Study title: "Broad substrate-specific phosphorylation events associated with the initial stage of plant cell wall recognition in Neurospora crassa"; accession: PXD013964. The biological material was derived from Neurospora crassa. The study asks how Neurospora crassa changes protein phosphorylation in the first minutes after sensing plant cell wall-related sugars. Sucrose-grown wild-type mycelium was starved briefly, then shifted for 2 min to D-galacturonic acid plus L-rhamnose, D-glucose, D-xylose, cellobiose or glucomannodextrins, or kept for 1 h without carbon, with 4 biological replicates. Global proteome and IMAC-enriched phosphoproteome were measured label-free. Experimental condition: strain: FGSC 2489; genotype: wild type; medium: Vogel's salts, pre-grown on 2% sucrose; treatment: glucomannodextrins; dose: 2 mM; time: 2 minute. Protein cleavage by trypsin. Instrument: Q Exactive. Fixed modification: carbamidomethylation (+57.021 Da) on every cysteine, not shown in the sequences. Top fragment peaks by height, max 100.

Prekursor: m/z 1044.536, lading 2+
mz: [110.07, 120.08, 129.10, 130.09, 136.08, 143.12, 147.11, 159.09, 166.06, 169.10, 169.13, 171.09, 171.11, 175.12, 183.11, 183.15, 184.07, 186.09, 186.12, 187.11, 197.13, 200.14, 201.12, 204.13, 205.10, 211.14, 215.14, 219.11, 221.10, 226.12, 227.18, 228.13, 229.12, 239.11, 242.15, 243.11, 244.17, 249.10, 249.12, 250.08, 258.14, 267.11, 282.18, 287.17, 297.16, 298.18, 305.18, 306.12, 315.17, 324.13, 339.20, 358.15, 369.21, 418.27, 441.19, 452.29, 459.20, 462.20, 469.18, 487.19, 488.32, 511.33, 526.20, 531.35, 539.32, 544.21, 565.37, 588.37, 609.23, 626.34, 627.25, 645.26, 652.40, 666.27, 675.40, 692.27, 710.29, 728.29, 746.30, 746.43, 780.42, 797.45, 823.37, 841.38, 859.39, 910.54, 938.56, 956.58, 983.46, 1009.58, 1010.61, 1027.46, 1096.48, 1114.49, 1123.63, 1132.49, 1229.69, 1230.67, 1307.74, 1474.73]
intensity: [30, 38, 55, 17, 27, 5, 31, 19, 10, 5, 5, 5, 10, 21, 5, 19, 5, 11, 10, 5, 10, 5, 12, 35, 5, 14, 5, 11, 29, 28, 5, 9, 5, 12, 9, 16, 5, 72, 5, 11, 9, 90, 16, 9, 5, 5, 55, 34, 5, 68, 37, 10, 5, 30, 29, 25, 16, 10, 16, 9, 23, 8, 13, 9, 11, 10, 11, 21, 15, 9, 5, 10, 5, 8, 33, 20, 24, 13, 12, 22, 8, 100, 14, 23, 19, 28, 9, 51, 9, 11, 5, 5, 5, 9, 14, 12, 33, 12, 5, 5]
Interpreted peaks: 147.11 (y1), 204.13 (y2), 305.18 (y3), 418.27 (y4), 531.35 (y5), 588.37 (y6), 675.40 (y7), 746.43 (y8), 956.58 (y10), 1229.69 (y12), 267.11 (b2), 324.13 (b3), 487.19 (b4), 544.21 (b5), 645.26 (b6), 746.30 (b7), 859.39 (b8), 1132.49 (b10), 129.10 (y1-H2O), 130.09 (y1-NH3), 186.12 (y2-H2O), 187.11 (y2-NH3), 287.17 (y3-H2O), 938.56 (y10-H2O), 249.10 (b2-H2O), 306.12 (b3-H2O), 469.18 (b4-H2O), 526.20 (b5-H2O), 627.25 (b6-H2O), 728.29 (b7-H2O), 841.38 (b8-H2O), 1027.46 (b9-H2O), 1114.49 (b10-H2O), 239.11 (a2), 459.20 (a4), 143.12 (internal GL-CO), 171.11 (internal GL), 183.15 (internal PL-CO), 197.13 (internal TI-H2O), 211.14 (internal PL), 215.14 (internal TI), 227.18 (internal LL), 258.14 (internal SGL), 282.18 (internal PLA), 298.18 (internal SPL), 358.15 (internal HGY), 369.21 (internal SPLA), 539.32 (internal PLASGL), 110.07 (imm H), 136.08 (imm Y), 159.09 (imm W)
Putative peptide: EHGYGTTIWSPLASGLLTGK (confidence 99%)
PTMs: none
Elemental formula: C95H146N24O29
Intensity explained: 60%
Bond coverage: 16 of 19
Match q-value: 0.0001
From protein: Voltage-gated potassium channel beta-2 subunit (NCU02887, Q7SHL7)
Protein's organism: Neurospora crassa
Observed mass: 2087.057 Da
Residues the ladder does not order: E1-H2, W9-S10, P11-L12